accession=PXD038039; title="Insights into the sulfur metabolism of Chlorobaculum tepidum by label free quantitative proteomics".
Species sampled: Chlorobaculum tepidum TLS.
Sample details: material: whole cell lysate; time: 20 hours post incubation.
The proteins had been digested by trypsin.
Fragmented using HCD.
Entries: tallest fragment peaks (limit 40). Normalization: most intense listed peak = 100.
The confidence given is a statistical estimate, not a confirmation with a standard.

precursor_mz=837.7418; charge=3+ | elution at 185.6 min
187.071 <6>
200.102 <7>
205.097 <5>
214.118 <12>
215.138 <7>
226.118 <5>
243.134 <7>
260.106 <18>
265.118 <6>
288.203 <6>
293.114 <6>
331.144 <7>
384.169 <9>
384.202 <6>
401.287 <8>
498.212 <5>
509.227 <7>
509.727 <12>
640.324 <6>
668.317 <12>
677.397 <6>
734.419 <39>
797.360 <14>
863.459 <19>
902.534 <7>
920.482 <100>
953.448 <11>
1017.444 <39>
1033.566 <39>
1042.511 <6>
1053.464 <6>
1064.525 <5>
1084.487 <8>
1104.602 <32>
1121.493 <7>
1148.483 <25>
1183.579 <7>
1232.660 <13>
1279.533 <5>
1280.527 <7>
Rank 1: M[Oxidation]VHNGIEYGMMQAIGEGFELLR 0.90
Elemental formula: C109H171N29O33S3
Precursor error: +11.1 ppm
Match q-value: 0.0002
Species: Chlorobaculum tepidum
Order taken from the database: M1-H3, G5-I6, Y8-G9, F18-E19, L21-R22
Peak identities: 187.071 = int(GE) | 200.102 = int(QA) | 205.097 = int(GF) | 215.138 = int(IE-CO) | 243.134 = int(IE) | 260.106 = int(MQ) | 265.118 = int(EY-CO) | 288.203 = y2 | 293.114 = int(EY) | 331.144 = int(MQA) | 384.169 = b3 | 401.287 = y3 | 498.212 = b4 | 509.227 = b9++ | 640.324 = a6 | 668.317 = b6 | 677.397 = y5 | 734.419 = y6 | 797.360 = b7 | 863.459 = y7 | 920.482 = y8 | 953.448 = b9-CH4SO | 1017.444 = b9 | 1033.566 = y9 | 1084.487 = b10-CH4SO | 1104.602 = y10 | 1148.483 = b10 | 1232.660 = y11 | 1279.533 = b11 | 1280.527 = b11 isotope